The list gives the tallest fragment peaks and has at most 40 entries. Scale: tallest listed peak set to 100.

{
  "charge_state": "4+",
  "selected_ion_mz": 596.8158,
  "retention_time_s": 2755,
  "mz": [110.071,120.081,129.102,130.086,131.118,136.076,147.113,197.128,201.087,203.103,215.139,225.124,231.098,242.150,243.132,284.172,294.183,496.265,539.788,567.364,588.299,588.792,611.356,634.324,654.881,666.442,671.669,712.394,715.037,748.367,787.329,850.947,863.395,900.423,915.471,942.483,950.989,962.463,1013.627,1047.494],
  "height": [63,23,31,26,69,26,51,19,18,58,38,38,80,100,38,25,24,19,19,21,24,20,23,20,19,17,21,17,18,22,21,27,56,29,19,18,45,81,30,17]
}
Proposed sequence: LQLEAENYDGHTPLHVAVIHK
P(correct): 0.99
Molecular formula: C107H166N30O32
Calculated monoisotopic mass: 2383.2284 Da
Precursor error: +2.4 ppm
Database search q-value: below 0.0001
Labelled peaks: 242.150 -> b2 | 110.071 -> imm. H | 147.113 -> y1 | 950.989 -> y17(2+) | 225.124 -> b2-NH3 | 129.102 -> y1-H2O | 1013.627 -> y9 | 850.947 -> y15(2+) | 130.086 -> y1-NH3 | 136.076 -> imm. Y | 284.172 -> y2 | 567.364 -> y5 | 634.324 -> y17(3+) | 915.471 -> y16(2+) | 654.881 -> y12(2+) | 201.087 -> int(EA) | 942.483 -> y17-NH3(2+) | 715.037 -> y19(3+) | 712.394 -> y13(2+)

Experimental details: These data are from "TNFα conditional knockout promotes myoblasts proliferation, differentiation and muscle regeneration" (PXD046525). The sample analysed here came from Mus musculus. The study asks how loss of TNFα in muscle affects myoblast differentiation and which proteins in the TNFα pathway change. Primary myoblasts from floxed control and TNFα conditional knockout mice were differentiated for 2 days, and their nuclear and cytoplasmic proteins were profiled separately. Digestion of the proteins employed trypsin. Note that the data were acquired on Orbitrap Exploris 480 with HCD fragmentation.